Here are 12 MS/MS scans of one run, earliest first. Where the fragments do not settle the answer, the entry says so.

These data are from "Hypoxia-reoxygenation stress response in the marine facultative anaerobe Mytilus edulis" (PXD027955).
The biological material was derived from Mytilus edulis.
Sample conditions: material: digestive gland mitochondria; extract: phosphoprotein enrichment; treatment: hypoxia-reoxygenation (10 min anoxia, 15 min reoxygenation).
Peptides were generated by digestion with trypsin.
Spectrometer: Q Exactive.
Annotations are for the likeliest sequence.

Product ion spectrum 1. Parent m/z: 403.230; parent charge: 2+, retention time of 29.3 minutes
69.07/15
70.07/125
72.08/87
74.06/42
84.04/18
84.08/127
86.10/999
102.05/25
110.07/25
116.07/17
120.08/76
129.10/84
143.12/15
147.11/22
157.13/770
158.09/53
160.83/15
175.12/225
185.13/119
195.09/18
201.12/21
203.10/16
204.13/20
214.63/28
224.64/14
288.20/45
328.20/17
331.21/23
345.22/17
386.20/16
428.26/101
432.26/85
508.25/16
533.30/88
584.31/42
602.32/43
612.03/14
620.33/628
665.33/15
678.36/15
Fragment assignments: y1+ = 175.12, y2+ = 288.20, y3+ = 345.22, y4+ = 432.26, y5+ = 533.30, y6+ = 620.33, b2+ = 185.13, y1-NH3+ = 158.09, y3-NH3+ = 328.20, y6-H2O+ = 602.32, a2+ = 157.13, int IS = 201.12, Imm-T = 74.06, Imm-L/I = 86.10
Proposed peptides:
  AISTSGIR selected as M+1 (very likely, 90%)
Elemental formula: C33H61N11O12; Organism: Mytilus edulis

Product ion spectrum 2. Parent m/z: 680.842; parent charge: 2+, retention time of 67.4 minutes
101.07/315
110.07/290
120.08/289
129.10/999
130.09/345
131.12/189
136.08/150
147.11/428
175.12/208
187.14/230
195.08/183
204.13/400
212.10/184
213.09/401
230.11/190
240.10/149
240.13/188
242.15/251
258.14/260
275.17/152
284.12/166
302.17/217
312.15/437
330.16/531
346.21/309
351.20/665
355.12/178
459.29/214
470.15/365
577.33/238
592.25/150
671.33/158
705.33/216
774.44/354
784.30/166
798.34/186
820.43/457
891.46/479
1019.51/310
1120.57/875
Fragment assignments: y1+ = 147.11, y2+ = 275.17, y3+ = 346.21, y4+ = 459.29, y7+ = 774.44, y1-H2O+ = 129.10, y1-NH3+ = 130.09, y2-NH3+ = 258.14, b2-H2O+ = 240.10, b3-NH3+ = 355.12, b4-NH3+ = 470.15, b7-H2O+ = 784.30, a1+ = 101.07, a2+ = 230.11, precursor-H2O++ = 671.33
Proposed peptides:
  QENDVSEVLAQK selected as M+1 (very likely, 90%)
Elemental formula: C56H94N16O23; Organism: Mytilus edulis

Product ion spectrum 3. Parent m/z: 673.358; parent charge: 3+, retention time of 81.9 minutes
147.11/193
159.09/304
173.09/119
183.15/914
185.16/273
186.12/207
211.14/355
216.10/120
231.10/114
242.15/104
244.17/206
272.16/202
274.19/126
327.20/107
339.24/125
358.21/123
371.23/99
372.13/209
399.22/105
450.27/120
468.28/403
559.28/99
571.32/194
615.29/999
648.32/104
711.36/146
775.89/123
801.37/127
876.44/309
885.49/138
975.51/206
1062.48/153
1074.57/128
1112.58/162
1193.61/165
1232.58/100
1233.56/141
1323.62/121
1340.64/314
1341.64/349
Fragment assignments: y1+ = 147.11, y2+ = 244.17, y3+ = 358.21, y5+ = 615.29, y6+ = 801.37, y11+ = 1340.64, b2+ = 211.14, y11-NH3+ = 1323.62, a2+ = 183.15, int TN = 216.10, int PLK = 339.24, int LKE = 371.23, int PC[Carbamidomethyl]N = 372.13, int PLKE = 468.28, Imm-W = 159.09, y11+ M+1 = 1341.64
Proposed peptides:
  PLPLKEPLTNNWPC[Carbamidomethyl]NPK (very likely, 90%)
Elemental formula: C92H144N24O25S; Organism: Mytilus edulis

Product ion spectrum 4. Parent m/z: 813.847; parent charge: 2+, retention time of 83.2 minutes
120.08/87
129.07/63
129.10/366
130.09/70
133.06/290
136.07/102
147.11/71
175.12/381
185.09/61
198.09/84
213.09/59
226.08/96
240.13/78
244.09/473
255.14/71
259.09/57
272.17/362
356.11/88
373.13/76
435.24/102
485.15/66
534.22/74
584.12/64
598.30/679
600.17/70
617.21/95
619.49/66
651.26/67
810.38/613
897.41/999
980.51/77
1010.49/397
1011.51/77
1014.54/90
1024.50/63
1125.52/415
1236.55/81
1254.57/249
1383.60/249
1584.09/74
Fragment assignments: y1+ = 175.12, y2+ = 272.17, y3+ = 435.24, y4+ = 598.30, y6+ = 810.38, y7+ = 897.41, y8+ = 1010.49, y9+ = 1125.52, y10+ = 1254.57, y11+ = 1383.60, b2+ = 244.09, b3+ = 373.13, b5+ = 617.21, y2-NH3+ = 255.14, y10-H2O+ = 1236.55, b2-H2O+ = 226.08, b3-NH3+ = 356.11, b4-NH3+ = 485.15, b5-NH3+ = 600.17, int SP = 185.09, int PD = 213.09, int Q[Deamidated]E = 259.09, Imm-Y = 136.07
Proposed peptides:
  NQ[Deamidated]EEDISPDYYPR (likely, 70%)
  N[Deamidated]QEEDISPDYYPR (long shot, 25%)
The doubt is over which residue is modified.
Organism: Mytilus edulis

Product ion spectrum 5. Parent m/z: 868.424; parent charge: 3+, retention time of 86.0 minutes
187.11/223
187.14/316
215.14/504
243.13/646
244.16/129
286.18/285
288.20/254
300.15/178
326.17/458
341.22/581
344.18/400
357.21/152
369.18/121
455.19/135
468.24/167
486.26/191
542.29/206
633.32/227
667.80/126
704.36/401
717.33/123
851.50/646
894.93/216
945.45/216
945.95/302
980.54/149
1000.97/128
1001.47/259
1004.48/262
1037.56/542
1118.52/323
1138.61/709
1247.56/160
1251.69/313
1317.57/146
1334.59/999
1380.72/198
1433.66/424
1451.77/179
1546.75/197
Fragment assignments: y2+ = 288.20, y5+ = 633.32, y6+ = 704.36, y8+ = 1004.48, y9+ = 1118.52, y10+ = 1247.56, y11+ = 1334.59, y11++ = 667.80, y12+ = 1433.66, y12++ = 717.33, y13+ = 1546.75, y16++ = 894.93, y17++ = 945.45, b2+ = 243.13, b3+ = 344.18, y11-NH3+ = 1317.57, y18-NH3++ = 1000.97, b3-H2O+ = 326.17, a2+ = 215.14, int VS = 187.11, int QLV = 341.22, y17++ M+1 = 945.95, y18-NH3++ M+1 = 1001.47
Proposed peptides:
  IETIEQTGGQLVSENHYASEEIR (likely, 75%)

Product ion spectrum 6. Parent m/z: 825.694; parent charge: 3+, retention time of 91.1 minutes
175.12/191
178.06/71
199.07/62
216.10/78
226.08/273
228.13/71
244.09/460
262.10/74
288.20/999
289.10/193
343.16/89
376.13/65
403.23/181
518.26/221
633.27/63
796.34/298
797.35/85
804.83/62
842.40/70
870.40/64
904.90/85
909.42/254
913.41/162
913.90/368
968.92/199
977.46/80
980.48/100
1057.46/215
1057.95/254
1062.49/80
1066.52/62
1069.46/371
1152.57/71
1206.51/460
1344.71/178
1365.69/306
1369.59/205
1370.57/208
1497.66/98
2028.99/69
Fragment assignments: y1+ = 175.12, y2+ = 288.20, y3+ = 403.23, y4+ = 518.26, y5+ = 633.27, y6+ = 796.34, y7+ = 909.42, y8+ = 1069.46, y9+ = 1206.51, y10+ = 1369.59, y11+ = 1497.66, y14++ = 913.41, y15++ = 977.46, y16++ = 1057.46, b3+ = 262.10, y12-NH3++ = 804.83, y14-NH3++ = 904.90, y15-NH3++ = 968.92, b3-H2O+ = 244.09, b4-H2O+ = 343.16, int QS = 216.10, int C[Carbamidomethyl]Q = 289.10, int C[Carbamidomethyl]QS = 376.13
Proposed peptides:
  SSSVC[Carbamidomethyl]QSLQQYHC[Carbamidomethyl]LYDDDLR selected as M+1 (very likely, 90%)
Elemental formula: C102H156N30O38S2; Organism: Mytilus edulis

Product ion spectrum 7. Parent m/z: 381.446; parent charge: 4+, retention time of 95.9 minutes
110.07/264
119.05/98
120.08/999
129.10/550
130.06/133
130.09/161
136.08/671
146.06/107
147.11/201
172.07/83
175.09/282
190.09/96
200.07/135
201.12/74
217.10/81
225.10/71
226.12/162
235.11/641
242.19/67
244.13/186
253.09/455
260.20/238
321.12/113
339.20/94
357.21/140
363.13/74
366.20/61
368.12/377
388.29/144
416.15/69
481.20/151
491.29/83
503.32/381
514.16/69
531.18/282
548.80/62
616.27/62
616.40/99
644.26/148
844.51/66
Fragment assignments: y1+ = 147.11, y2+ = 260.20, y3+ = 388.29, y4+ = 503.32, y5+ = 616.40, y7+ = 844.51, y8++ = 491.29, y9++ = 548.80, y9+++ = 366.20, y1-H2O+ = 129.10, y1-NH3+ = 130.09, y2-H2O+ = 242.19, a2+ = 235.11, int DH-CO = 225.10, int DK = 244.13, int DH = 253.09, int IDK = 357.21, int DHD = 368.12, int YDH = 416.15, int DHDL = 481.20, int YDHD = 531.18, Imm-H = 110.07, Imm-F = 120.08, Imm-Y = 136.08
Proposed peptides:
  DFYDHDLIDKLK selected as M+1 (near certain, 99%)
Elemental formula: C70H104N16O22; Organism: Mytilus edulis

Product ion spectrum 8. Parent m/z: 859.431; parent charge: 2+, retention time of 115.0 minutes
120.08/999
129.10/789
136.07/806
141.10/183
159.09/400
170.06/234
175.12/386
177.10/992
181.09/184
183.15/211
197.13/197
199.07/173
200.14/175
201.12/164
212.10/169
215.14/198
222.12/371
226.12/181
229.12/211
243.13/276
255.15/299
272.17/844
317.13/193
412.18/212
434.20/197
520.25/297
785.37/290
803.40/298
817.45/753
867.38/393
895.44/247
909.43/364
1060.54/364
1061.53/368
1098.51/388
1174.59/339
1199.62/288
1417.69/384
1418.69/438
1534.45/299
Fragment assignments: y1+ = 175.12, y5+ = 520.25, y8+ = 817.45, y10+ = 1060.54, y13+ = 1417.69, a2+ = 272.17, Imm-W = 159.09, y13+ M+1 = 1418.69
Proposed peptides:
  WIEDLNEAIISSGNR selected as M+1 (very likely, 85%)
Elemental formula: C74H117N21O26; Organism: Mytilus edulis

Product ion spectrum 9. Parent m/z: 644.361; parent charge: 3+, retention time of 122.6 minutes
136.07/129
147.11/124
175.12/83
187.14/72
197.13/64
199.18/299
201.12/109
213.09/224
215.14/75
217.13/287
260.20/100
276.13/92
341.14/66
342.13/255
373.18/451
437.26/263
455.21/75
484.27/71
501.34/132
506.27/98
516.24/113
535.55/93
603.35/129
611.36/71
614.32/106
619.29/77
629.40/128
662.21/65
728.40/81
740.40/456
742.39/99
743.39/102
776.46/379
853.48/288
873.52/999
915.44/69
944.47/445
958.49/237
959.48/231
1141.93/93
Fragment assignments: y1+ = 147.11, y2+ = 260.20, y4+ = 501.34, y5+ = 629.40, y6+ = 776.46, y7+ = 873.52, y7++ = 437.26, b5+ = 603.35, b8+ = 944.47, int PDE = 342.13, int PFQ = 373.18, int PDEL = 455.21
Proposed peptides:
  FKVEVPDELPFQLQIK selected as M+1 (near certain, 99%)
Elemental formula: C92H144N20O25

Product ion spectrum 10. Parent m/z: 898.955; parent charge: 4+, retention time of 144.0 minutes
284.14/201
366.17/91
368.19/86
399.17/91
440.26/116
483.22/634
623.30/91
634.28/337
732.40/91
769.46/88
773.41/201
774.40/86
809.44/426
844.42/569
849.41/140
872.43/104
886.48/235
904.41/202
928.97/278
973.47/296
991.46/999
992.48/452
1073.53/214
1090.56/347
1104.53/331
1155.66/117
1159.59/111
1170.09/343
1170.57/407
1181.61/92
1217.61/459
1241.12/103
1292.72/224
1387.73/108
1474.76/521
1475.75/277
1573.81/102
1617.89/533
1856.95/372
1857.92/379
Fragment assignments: y5+ = 623.30, y8+ = 904.41, y9+ = 991.46, y10+ = 1104.53, y11+ = 1217.61, y13+ = 1387.73, y14+ = 1474.76, y15+ = 1573.81, y17+ = 1856.95, y17++ = 928.97, y22++ = 1170.09, b6+ = 634.28, b8+ = 844.42, b10+ = 1090.56, b9-H2O+ = 973.47, b10-NH3+ = 1073.53, b14-NH3+ = 1475.75, int PW = 284.14, int PAAQ = 368.19, int DPW = 399.17, int PAAQD = 483.22
Proposed peptides:
  TPYGNTPIFVYPAAQDPWVSGILISSGHFEAEK selected as M+1 (very likely, 90%)
Elemental formula: C168H243N39O49; Organism: Mytilus edulis

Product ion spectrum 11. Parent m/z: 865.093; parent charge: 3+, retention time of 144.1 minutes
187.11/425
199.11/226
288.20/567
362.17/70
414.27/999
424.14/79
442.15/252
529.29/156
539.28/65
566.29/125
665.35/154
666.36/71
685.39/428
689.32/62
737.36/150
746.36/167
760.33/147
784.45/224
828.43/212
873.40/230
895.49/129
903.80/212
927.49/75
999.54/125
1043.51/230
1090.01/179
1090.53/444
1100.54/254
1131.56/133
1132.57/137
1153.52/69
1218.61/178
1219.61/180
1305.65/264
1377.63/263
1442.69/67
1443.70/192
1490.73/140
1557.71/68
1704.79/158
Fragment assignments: y2+ = 288.20, y4+ = 566.29, y5+ = 665.35, y6+ = 828.43, y7+ = 927.49, y9+ = 1131.56, y10+ = 1218.61, y11+ = 1305.65, y12+ = 1442.69, y13+ = 1557.71, y14+ = 1704.79, y18++ = 1090.01, b16-H2O++ = 873.40, a2+ = 187.11, int PTY = 362.17, y9+ M+1 = 1132.57, y10+ M+1 = 1219.61, y12+ M+1 = 1443.70
Proposed peptides:
  DVPTPTYLFDHSSGFVYVYDLR selected as M+2 (near certain, 99%)
Elemental formula: C122H171N27O36

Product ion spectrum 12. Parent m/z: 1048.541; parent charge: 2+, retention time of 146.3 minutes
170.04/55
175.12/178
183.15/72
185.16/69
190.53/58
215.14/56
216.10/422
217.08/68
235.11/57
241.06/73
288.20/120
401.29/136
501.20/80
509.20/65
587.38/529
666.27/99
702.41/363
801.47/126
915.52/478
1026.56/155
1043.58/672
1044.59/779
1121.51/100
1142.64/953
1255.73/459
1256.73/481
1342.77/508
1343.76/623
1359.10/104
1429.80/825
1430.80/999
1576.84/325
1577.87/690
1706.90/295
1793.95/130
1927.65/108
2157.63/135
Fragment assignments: y1+ = 175.12, y2+ = 288.20, y3+ = 401.29, y5+ = 587.38, y6+ = 702.41, y7+ = 801.47, y8+ = 915.52, y9+ = 1043.58, y10+ = 1142.64, y11+ = 1255.73, y12+ = 1342.77, y13+ = 1429.80, b2+ = 216.10, b6+ = 666.27, y9-NH3+ = 1026.56, b5-H2O+ = 501.20, int SE = 217.08, int FS = 235.11, y9+ M+1 = 1044.59, y11+ M+1 = 1256.73, y12+ M+1 = 1343.76, y13+ M+1 = 1430.80
Proposed peptides:
  NTSSEFSSLVQNVDSVLLR selected as M+1 (near certain, 99%)
Elemental formula: C89H147N25O33; Organism: Mytilus edulis